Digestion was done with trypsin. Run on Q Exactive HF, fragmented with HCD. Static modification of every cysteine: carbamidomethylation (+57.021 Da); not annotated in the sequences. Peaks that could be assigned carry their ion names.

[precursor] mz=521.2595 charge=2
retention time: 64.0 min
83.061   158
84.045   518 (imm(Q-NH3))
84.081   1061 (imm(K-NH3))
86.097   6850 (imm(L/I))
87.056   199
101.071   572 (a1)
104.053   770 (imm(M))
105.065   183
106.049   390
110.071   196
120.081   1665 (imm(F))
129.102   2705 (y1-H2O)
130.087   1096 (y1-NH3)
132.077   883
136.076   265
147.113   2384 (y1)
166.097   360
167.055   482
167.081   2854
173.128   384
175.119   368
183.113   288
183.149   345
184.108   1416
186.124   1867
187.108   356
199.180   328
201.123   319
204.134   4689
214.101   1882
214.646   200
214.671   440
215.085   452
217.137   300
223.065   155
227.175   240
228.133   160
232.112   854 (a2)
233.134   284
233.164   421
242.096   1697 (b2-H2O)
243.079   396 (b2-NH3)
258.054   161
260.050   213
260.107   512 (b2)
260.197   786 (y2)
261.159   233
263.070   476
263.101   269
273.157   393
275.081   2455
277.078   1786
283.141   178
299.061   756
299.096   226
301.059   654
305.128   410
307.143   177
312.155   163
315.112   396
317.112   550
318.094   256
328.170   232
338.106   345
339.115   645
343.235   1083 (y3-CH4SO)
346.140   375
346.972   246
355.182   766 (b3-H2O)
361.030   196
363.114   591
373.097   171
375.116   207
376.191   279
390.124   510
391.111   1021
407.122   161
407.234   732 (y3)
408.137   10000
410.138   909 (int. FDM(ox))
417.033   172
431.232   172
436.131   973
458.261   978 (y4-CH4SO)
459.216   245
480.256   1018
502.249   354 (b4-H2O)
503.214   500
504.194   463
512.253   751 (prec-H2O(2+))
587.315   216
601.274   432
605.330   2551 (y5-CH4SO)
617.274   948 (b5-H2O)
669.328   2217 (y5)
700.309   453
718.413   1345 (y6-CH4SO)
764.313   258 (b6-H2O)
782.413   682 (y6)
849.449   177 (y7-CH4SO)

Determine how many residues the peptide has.
Its length is 8 residues.

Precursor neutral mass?
Neutral mass = 2 × (m/z − 1.00728) = 1040.504 Da.

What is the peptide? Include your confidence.
QMIFDM(ox)LK
Probability correct: 99%

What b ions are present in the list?
b2.